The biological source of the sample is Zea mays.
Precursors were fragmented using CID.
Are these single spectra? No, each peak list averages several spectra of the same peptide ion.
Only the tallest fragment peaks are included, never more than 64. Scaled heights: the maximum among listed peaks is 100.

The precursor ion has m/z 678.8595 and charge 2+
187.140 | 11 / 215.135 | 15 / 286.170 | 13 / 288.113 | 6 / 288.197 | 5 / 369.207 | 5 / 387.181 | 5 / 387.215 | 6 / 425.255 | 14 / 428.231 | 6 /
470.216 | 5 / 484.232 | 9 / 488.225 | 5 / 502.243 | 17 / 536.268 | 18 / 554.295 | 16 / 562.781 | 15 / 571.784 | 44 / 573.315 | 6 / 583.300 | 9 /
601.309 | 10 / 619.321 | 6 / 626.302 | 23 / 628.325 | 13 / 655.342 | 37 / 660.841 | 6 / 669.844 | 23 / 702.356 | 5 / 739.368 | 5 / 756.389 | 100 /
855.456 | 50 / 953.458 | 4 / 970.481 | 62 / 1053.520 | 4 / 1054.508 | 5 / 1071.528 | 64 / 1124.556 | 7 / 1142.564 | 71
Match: TLATDVTTEHLR [firm]
Molecular formula: C57H97N17O21
Intensity explained: 95%
Residues whose order the peaks leave open: L11-R12
Assigned peaks: a2 187.140, b2 215.135, b3 286.170, int ATD 288.113, y2 288.197, b4-18 369.207, int ATDV 387.181, b4 387.215, y3 425.255, y7(2+) 428.231, b5-18 484.232, b5 502.243, y9(2+) 536.268, y4 554.295, y10-18(2+) 562.781, y10(2+) 571.784, a6 573.315, b6-18 583.300, b6 601.309, y11-18(2+) 619.321, y11(2+) 628.325, y5 655.342, precursor-18(2+) 669.844, b7 702.356, y6-17 739.368, y6 756.389, y7 855.456, y8-17 953.458, y8 970.481, y9-18 1053.520, y9-17 1054.508, y9 1071.528, y10-18 1124.556, y10 1142.564